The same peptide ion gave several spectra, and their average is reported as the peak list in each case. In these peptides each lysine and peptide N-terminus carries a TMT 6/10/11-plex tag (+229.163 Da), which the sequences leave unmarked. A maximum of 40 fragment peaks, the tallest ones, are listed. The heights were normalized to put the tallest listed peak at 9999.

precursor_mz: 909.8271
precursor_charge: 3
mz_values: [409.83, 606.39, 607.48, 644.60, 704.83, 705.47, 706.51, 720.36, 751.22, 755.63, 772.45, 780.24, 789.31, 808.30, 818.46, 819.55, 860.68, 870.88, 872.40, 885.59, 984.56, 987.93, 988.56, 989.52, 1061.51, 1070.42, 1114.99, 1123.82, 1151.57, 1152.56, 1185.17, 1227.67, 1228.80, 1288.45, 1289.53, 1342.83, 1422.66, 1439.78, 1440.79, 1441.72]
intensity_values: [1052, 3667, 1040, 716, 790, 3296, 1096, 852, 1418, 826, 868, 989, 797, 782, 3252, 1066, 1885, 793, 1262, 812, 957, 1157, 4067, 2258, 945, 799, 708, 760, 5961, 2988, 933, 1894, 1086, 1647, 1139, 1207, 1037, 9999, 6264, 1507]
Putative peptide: GGFDVLAVYHPDNEVINSVIIAR [very high]
PTMs: only the fixed ones
Elemental formula: C121[13C]4H196N31[15N]O36
Calculated mass: 2726.4595 Da
Share of listed intensity explained: 87%
Bond coverage: 13 of 22
Fragment matches: y7 at 772.45, y8 at 885.59, y9 at 984.56, y11 at 1227.67, y12 at 1342.83, y13 at 1439.78, y13²⁺ at 720.36, y14²⁺ at 789.31, y15²⁺ at 870.88, y19²⁺ at 1061.51, b4 at 606.39, b5 at 705.47, b6 at 818.46, b6²⁺ at 409.83, b8 at 988.56, b9 at 1151.57, b10 at 1288.45, b12²⁺ at 751.22, b13²⁺ at 808.30, b14²⁺ at 872.40, b20²⁺ at 1185.17, y13-NH3 at 1422.66, a9 at 1123.82, b4 M+1 at 607.48, b5 M+1 at 706.51, b6 M+1 at 819.55, b8 M+1 at 989.52, b9 M+1 at 1152.56, y11 M+1 at 1228.80, b10 M+1 at 1289.53, y13 M+1 at 1440.79

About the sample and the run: The sample was obtained from Zea mays. The technique used to fragment the peptides was CID. Fragments were measured at unit resolution, so match them within 0.5 m/z.